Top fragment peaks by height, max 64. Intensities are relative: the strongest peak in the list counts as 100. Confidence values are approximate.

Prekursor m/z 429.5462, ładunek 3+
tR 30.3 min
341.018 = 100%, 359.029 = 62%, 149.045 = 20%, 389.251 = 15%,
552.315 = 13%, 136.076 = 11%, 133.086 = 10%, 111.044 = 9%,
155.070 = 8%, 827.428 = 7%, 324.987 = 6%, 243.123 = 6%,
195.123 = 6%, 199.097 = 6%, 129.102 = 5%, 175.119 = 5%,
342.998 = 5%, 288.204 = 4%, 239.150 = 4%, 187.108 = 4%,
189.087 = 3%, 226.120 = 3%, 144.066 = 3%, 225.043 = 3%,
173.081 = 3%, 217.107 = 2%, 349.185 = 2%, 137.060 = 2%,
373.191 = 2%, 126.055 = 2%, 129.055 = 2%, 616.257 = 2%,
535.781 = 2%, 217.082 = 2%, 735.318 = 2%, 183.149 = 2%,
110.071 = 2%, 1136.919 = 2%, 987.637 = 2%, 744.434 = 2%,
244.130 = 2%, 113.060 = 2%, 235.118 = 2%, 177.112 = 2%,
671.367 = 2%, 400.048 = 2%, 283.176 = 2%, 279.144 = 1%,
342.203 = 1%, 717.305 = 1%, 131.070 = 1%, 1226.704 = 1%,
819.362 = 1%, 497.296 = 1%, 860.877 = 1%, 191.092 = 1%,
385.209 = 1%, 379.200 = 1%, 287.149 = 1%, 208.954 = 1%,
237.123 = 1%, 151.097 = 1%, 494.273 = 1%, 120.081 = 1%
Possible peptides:
  DTDKSSTYTLR (confidence 99%)
Formula: C53H87N15O22 | Calculated mass: 1285.6150 Da | Mass error: +1.4 ppm | Cleavages seen: 6 of 10 | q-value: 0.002
Annotated peaks: immonium Y 136.076 | y1 175.119 | a2 189.087 | b2 217.082 | y2 288.204 | y3 389.251 | y9++ 535.781 | y4 552.315 | b6-H2O 616.257 | b7-H2O 717.305 | b7 735.318 | y7 827.428

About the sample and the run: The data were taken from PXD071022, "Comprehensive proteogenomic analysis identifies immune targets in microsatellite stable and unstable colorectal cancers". Species: Homo sapiens. Protease treatment was omitted before the peptides were measured. The peptides were measured on Orbitrap Ascend.